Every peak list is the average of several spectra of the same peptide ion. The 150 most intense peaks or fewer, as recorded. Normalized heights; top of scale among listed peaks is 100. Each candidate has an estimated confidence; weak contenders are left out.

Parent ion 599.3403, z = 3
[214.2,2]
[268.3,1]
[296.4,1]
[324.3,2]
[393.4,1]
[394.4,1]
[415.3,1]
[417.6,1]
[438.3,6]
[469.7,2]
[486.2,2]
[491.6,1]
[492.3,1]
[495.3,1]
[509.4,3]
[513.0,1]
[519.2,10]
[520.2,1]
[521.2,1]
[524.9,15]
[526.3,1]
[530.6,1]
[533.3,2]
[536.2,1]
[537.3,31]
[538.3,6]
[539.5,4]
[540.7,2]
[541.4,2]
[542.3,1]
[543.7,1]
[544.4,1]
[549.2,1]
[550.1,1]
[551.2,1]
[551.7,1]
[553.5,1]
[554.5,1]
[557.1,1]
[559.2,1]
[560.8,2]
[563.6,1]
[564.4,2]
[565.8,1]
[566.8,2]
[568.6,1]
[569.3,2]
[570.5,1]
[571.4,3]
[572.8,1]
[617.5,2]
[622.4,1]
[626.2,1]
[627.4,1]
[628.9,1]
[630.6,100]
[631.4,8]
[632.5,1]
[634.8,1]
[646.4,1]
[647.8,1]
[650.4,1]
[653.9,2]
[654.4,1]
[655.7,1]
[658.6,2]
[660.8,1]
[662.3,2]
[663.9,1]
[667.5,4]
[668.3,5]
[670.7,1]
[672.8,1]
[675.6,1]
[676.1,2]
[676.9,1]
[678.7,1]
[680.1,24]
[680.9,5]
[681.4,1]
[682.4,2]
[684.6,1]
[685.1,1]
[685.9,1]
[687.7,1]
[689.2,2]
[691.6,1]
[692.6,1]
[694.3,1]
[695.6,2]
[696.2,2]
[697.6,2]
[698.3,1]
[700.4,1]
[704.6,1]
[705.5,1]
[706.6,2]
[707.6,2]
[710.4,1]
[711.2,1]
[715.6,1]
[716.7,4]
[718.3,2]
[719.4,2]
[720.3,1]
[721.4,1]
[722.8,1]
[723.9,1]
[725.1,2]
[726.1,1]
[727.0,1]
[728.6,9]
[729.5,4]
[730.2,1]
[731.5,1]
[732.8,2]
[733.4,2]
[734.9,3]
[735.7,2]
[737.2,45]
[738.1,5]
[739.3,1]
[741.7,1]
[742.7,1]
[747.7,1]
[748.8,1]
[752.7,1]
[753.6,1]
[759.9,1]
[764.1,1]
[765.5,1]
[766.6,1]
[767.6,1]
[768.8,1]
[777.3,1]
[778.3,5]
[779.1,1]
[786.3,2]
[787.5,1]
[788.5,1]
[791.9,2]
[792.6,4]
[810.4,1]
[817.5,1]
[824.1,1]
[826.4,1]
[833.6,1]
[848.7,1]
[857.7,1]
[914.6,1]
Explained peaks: 630.6 = y11^2, 680.1 = y12^2, 737.2 = y13^2, 324.3 = b3, 438.3 = b4, 537.3 = b5, 668.3 = b12^2, 519.2 = b5-H2O, 524.9 = y14^3 or b10-H2O^2, 520.2 = b5-H2O M+1
Sequences that fit:
- Q[Gln->pyro-Glu]IVNVPSFVVRLDAQK (99%)
Mods: cyclisation to pyroglutamate on Q1
Monoisotopic mass: 1794.9992 Da
Explained intensity: 51%
Source protein: Small ribosomal subunit protein uS4B (rps902, O59675)
Species: Schizosaccharomyces pombe

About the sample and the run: Derived from Schizosaccharomyces pombe. Fragmentation by CID. Fragment masses are of low resolution, good to about 0.5 m/z.